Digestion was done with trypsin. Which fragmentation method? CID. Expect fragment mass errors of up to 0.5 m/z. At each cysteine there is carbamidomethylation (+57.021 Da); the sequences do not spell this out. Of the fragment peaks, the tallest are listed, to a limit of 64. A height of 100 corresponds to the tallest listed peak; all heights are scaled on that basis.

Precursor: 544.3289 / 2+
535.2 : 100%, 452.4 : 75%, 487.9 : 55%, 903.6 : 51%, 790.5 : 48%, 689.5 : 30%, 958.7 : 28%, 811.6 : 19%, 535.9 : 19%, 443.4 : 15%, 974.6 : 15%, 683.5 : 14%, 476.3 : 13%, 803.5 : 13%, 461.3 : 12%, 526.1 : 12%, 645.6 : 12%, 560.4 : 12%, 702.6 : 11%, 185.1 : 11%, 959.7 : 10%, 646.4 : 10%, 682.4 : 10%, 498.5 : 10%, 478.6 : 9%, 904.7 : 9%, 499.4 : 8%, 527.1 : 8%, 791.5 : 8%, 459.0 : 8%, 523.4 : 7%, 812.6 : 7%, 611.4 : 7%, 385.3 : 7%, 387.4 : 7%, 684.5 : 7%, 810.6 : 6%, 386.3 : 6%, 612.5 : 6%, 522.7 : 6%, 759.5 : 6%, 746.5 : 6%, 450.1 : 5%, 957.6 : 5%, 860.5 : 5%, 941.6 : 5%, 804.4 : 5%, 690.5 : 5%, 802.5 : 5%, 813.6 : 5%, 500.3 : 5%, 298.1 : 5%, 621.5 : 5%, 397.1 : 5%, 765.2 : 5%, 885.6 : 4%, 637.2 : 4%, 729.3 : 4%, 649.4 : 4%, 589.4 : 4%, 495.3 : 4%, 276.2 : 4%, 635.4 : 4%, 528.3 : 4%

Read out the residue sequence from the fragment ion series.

The precursor sits at m/z 544.3289 with charge 2+, so the neutral mass is 1086.643 Da.

Reading the y ions from the C-terminus, with water plus a proton (19.018) as the start:
y(n) 461.3: +442.3 = unidentified residues
y(n) 560.4: +99.1 = V
y(n) 689.5: +129.1 = E
y(n) 790.5: +101.0 = T
y(n) 903.6: +113.1 = L/I
y(n) 974.6: +71.0 = A
Final y -> MH+: 113.1 = L/I

The b ions, taken from the N-terminus, build up from a proton (1.007):
b2 185.1: +184.1 = possibly A + L/I, or P + S
b3 298.1: +113.0 = L/I
b(n) 941.6: +643.5 = unidentified residues
Subtract the last b ion from the whole peptide (MH+, less water): 128.0 = K/Q

Joining the ladders at b 941.6 and y 461.3: 314.2 = possibly K/Q + W

These singly charged ions give only part of the sequence: LALTEV[314.2](K/Q). L stands for leucine or isoleucine, which have the same mass.

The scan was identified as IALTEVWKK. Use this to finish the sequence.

- WK: calculated 314.174, observed 314.2
Whole peptide: calculated 1086.644 Da, measured 1086.643.

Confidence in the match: confident
Peak identities: {"b2": 185.1, "b3": 298.1, "y3-H2O or y7-H2O(2+)": 443.4, "y7(2+)": 452.4, "y3": 461.3, "y8(2+)": 487.9, "precursor-H2O(2+)": 535.2, "y4": 560.4, "y5": 689.5, "y5 M+1": 690.5, "y6": 790.5, "y6 M+1": 791.5, "y7-H2O": 885.6, "y7": 903.6, "y7 M+1": 904.7, "b8": 941.6, "y8-NH3": 957.6, "y8": 974.6}